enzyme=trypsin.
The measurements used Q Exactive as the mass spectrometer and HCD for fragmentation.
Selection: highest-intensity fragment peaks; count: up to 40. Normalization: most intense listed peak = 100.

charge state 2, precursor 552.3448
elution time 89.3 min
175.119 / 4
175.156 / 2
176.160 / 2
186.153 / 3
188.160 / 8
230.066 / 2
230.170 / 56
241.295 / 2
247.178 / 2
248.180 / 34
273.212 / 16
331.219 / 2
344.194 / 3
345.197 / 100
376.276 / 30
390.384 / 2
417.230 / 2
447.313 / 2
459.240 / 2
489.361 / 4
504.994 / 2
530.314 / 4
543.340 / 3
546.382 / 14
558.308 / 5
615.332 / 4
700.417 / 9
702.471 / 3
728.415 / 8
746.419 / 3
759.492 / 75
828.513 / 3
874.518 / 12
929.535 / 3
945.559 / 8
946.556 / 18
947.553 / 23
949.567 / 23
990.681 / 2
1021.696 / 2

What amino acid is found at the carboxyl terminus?
Lysine (K).

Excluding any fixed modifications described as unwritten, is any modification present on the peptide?
Yes. Modification list: a TMT 6/10/11-plex tag on the N-terminus, deamidation on N1 and a TMT 6/10/11-plex tag on K7.

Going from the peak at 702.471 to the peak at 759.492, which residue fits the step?
The separation is 57.021, consistent with glycine (G) at residue mass 57.021.

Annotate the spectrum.
y1+ 376.276, y2+ 489.361, y3+ 546.382, y5+ 702.471, y6+ 759.492, b1+ 345.197, b3+ 459.240, b4+ 558.308, b5+ 615.332, b6+ 728.415, a4+ 530.314, a6+ 700.417, precursor-H2O++ 543.340, tag ion 230.170

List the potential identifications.
* [+229.1629]-N[+0.9840]GGVGIK[+229.1629] (prob. 99%)

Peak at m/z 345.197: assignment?
At m/z 345.197: b1+, corresponding to the first residue (N), charge 1+.

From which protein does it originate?
Heat shock protein 105 kDa (HSPH1, Q92598), residues 96 to 102.